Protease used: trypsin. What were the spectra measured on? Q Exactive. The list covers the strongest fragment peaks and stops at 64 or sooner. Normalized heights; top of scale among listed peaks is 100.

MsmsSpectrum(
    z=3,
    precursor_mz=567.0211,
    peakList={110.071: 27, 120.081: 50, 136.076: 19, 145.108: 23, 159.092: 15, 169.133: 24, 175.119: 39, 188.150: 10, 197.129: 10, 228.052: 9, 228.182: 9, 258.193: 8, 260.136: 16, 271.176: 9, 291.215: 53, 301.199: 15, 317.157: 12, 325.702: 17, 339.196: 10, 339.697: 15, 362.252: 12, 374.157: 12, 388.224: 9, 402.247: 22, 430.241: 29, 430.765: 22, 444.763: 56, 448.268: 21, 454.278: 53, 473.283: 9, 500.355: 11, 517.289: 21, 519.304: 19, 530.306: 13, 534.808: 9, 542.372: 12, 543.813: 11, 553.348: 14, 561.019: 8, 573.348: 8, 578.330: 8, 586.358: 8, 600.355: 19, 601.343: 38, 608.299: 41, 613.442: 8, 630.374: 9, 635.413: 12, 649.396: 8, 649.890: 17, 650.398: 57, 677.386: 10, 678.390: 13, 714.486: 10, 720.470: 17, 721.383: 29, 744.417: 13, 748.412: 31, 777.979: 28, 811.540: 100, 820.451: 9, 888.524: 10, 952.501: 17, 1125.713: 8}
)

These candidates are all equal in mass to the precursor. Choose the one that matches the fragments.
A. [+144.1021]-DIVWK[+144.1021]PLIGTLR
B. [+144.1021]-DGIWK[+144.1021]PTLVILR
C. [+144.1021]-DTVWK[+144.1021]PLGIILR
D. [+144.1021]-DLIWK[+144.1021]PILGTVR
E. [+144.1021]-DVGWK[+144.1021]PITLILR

B, which is [+144.1021]-DGIWK[+144.1021]PTLVILR.

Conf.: confident, 99%
Fragment assignments: tag ion = 145.108; immonium W = 159.092; y1+ = 175.119; b1+ = 260.136; y2-NH3+ = 271.176; b2+ = 317.157; a3+ = 402.247; b3+ = 430.241; b5++ = 444.763; y4+ = 500.355; b7-H2O++ = 534.808; y8++ = 542.372; b7++ = 543.813; precursor-H2O+++ = 561.019; b8++ = 600.355; y5+ = 613.442; y9++ = 635.413; b9++ = 649.890; y6+ = 714.486; y11++ = 720.470; y7+ = 811.540; b5+ = 888.524